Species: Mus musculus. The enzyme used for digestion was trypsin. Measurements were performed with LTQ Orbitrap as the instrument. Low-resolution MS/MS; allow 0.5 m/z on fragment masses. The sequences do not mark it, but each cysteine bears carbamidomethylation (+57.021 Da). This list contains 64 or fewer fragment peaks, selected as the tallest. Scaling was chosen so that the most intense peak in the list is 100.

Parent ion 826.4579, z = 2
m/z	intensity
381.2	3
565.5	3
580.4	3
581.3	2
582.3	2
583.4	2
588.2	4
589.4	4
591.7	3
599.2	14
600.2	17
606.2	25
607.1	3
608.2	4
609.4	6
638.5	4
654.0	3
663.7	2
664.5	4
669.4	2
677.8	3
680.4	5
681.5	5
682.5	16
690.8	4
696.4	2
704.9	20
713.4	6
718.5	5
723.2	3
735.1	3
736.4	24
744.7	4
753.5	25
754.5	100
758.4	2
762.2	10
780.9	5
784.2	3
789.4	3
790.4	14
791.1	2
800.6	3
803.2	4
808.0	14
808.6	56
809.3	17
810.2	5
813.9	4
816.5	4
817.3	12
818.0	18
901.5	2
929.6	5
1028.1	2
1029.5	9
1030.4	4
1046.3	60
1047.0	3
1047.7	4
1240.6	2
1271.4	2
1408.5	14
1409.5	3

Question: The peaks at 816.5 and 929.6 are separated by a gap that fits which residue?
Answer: The two peaks differ by 113.1; this matches leucine or isoleucine (L/I), residue mass 113.1.

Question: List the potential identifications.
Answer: LLANGHPILNNNHPK - 0.99

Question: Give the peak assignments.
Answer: 1046.3 y9, 753.5 b14^2, 606.2 b6, 1408.5 b13 or y13-17, 817.3 p-18^2, 1029.5 y9-17, 609.4 y5, 713.4 y13^2, 929.6 b9, 589.4 b6-17, 588.2 b6-18, 816.5 b8, 1030.4 y9-17 isotope, 723.2 y6, 607.1 b6 isotope, 677.8 y12^2, 381.2 y3, 1240.6 y11